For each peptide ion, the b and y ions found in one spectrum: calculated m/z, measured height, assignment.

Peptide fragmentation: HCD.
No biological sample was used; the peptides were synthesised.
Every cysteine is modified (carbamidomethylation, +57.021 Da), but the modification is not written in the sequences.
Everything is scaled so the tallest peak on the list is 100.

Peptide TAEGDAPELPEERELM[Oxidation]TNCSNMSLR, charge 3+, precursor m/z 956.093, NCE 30
173.092 31 b2
175.119 6 y1
302.135 7 b3
474.183 12 b5
545.220 8 b6
878.892 9 y14(2+)
991.940 47 y16(2+)
1048.482 21 y17(2+)
1113.003 9 y18(2+)
1161.530 100 y19(2+)
1197.048 23 y20(2+)
1254.562 6 y21(2+)
1283.073 18 y22(2+)
1347.594 9 y23(2+)

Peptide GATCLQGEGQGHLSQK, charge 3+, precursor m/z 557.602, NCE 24
129.066 17 b2
147.113 10 y1
230.114 16 b3
362.203 11 y3
427.728 10 y8(2+)
503.228 21 b5
520.760 72 y10(2+)
584.789 82 y11(2+)
641.331 100 y12(2+)
688.308 38 b7
721.346 88 y13(2+)
771.870 76 y14(2+)

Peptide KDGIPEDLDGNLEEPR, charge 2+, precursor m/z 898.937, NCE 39
175.119 21 y1
244.129 39 b2
272.172 100 y2
301.151 13 b3
401.214 11 y3
414.235 5 b4
530.257 6 y4
643.341 7 y5
692.323 2 y12(2+)
755.357 2 b7
757.384 4 y6
814.405 80 y7
929.432 12 y8
1042.516 29 y9
1157.543 14 y10
1286.586 8 y11
1383.639 61 y12
1553.744 3 y14
1668.771 3 y15

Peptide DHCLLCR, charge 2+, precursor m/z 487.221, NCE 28
175.119 6 y1
253.093 71 b2
335.150 8 y2
361.178 1 y5(2+)
413.124 16 b3
429.707 41 y6(2+)
448.234 16 y3
526.208 5 b4
561.318 31 y4
639.292 3 b5
721.348 100 y5
799.323 1 b6

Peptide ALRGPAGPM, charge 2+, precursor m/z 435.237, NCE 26
150.058 3 y1
185.128 2 b2
247.111 47 y2
304.133 16 y3
312.185 4 b7(2+)
341.230 4 b3
360.711 19 b8(2+)
398.251 2 b4
472.222 1 y5
495.304 2 b5
529.244 3 y6
566.341 29 b6
623.362 100 b7
685.345 11 y7
798.429 1 y8

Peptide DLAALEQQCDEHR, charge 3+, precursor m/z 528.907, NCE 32
175.119 53 y1
229.118 100 b2
300.155 34 b3
312.178 22 y2
371.193 35 b4
441.220 22 y3
484.277 22 b5
486.701 17 y7(2+)
551.223 35 y8(2+)
556.247 26 y4
607.765 51 y9(2+)
643.283 43 y10(2+)
678.802 70 y11(2+)
716.278 51 y5
844.337 44 y6
972.395 39 y7
1101.438 27 y8

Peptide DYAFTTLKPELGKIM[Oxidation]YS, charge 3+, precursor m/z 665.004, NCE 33
106.050 3 y1
269.113 5 y2
279.098 100 b2
350.135 48 b3
416.149 9 y3
497.203 3 b4
527.268 9 y9(2+)
529.233 3 y4
591.315 12 y10(2+)
647.857 3 y11(2+)
657.328 2 y5
698.381 7 y12(2+)
714.349 10 y6
748.905 24 y13(2+)
822.439 19 y14(2+)
827.433 8 y7
857.958 20 y15(2+)
956.476 3 y8
1053.529 54 y9
1181.623 7 y10

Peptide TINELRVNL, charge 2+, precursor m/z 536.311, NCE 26
132.102 2 y1
215.139 25 b2
246.145 3 y2
329.182 4 b3
345.213 1 y3
413.743 1 b7(2+)
429.246 4 y7(2+)
458.225 3 b4
470.764 2 b8(2+)
485.788 2 y8(2+)
501.314 6 y4
571.309 1 b5
614.398 13 y5
727.410 5 b6
743.441 10 y6
826.478 4 b7
857.484 100 y7
940.521 2 b8
970.568 1 y8

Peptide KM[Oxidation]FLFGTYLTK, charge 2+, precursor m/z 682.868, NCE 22
147.113 1 y1
248.160 1 y2
276.138 1 b2
361.245 1 y3
423.206 1 b3
524.308 1 y4
536.290 1 b4
559.291 1 b9(2+)
609.815 1 b10(2+)
618.820 1 y10(2+)
682.377 3 y6
683.359 100 b5
829.445 1 y7
841.428 1 b7
942.529 1 y8
1004.491 1 b8
1089.598 1 y9
1117.575 1 b9
1218.623 1 b10
1236.633 1 y10